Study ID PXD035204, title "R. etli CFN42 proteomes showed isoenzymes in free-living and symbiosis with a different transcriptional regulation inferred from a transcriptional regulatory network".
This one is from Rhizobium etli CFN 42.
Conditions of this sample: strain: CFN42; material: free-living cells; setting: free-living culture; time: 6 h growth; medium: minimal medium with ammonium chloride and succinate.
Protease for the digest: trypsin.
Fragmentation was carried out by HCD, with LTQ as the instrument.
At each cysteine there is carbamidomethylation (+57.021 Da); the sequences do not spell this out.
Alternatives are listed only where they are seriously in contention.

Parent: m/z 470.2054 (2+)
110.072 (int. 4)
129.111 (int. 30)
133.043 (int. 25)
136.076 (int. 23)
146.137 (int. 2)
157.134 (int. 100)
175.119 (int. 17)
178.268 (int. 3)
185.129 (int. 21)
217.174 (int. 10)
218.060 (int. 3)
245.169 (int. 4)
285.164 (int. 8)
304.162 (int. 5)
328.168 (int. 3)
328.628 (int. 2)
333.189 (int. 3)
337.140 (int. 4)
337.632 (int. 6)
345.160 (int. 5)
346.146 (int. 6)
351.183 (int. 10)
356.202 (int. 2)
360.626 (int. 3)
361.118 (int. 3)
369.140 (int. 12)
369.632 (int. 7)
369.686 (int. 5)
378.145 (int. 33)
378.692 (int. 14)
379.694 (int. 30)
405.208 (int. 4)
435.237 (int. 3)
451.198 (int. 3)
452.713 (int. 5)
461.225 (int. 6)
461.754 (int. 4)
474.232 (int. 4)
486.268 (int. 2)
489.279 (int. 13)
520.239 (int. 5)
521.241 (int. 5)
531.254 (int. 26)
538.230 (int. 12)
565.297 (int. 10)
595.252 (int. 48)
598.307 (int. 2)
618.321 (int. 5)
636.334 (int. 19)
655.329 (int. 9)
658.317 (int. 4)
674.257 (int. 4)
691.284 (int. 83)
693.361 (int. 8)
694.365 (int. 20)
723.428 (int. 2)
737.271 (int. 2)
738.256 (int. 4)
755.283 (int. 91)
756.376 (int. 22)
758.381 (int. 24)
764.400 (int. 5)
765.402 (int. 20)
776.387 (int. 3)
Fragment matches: y_1 = 175.119, y_2 = 304.162, y_3 = 451.198, y_4 = 538.230, y_5 = 595.252, y_6 = 755.283, y_6^2 = 378.145, b_2 = 185.129, b_3 = 345.160, y_4-64 = 474.232, y_5-64 = 531.254, y_6-64 = 691.284, y_6-18 = 737.271, y_6-17 = 738.256, y_6-64^2 = 346.146, y_6-18^2 = 369.140, y_6-17^2 = 369.632, a_2 = 157.134, internal CG = 218.060, imm. C(cam) = 133.043
Best hit: AICGSM(ox)ER, probability 0.99
Formula: C35H62N12O14S2
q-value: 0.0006
Protein: Threonine--tRNA ligase (thrS, Q2K859)
Observed mass: 938.396 Da
Residues whose order the peaks leave open: A1-I2